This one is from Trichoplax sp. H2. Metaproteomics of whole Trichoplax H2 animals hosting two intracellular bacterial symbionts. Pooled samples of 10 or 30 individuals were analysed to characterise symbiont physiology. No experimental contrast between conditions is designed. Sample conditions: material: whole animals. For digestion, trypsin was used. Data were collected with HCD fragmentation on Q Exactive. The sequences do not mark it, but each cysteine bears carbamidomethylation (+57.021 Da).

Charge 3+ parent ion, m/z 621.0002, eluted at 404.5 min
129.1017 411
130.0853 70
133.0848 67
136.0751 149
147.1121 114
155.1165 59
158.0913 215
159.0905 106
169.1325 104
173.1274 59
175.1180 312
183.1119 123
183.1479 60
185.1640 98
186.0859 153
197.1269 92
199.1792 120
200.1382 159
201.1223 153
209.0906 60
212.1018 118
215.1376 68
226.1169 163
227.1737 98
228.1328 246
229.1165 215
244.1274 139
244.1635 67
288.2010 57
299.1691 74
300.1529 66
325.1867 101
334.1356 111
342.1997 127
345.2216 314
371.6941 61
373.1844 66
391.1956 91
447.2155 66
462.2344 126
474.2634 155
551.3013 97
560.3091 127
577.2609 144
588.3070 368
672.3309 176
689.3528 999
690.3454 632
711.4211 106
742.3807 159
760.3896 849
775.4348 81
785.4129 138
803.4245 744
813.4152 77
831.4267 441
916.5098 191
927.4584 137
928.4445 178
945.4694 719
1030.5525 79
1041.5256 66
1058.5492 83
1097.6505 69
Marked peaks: y1 (175.1180); y2 (288.2010); y3 (345.2216); y4 (474.2634); y5 (588.3070); y6 (689.3528); y7 (760.3896); y8 (831.4267); y9 (945.4694); y10 (1058.5492); b2 (244.1274); b3 (391.1956); b4 (462.2344); b5 (577.2609); b6 (690.3454); b7 (803.4245); b8 (916.5098); b9 (1030.5525); b10++ (551.3013); y1-NH3 (158.0913); y7-H2O (742.3807); y7-H2O++ (371.6941); y8-H2O (813.4152); y9-H2O (927.4584); y9-NH3 (928.4445); y10-NH3 (1041.5256); b2-H2O (226.1169); b3-H2O (373.1844); b6-H2O (672.3309); b7-H2O (785.4129); a7 (775.4348); NA internal (186.0859); LL-CO internal (199.1792); IN-CO internal (200.1382); DL-CO internal (201.1223); LL internal (227.1737); IN internal (228.1328); DL internal (229.1165); INA internal (299.1691); ADL internal (300.1529); FAD internal (334.1356); DLL internal (342.1997)
Likeliest peptide: DKFADLLINAATNEGLR, probability 99%
Elemental formula: C81H133N23O27; Share of listed intensity explained: 81%; Backbone bonds with an ion: 15 of 16; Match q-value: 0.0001; Order not shown by the fragments: D1-K2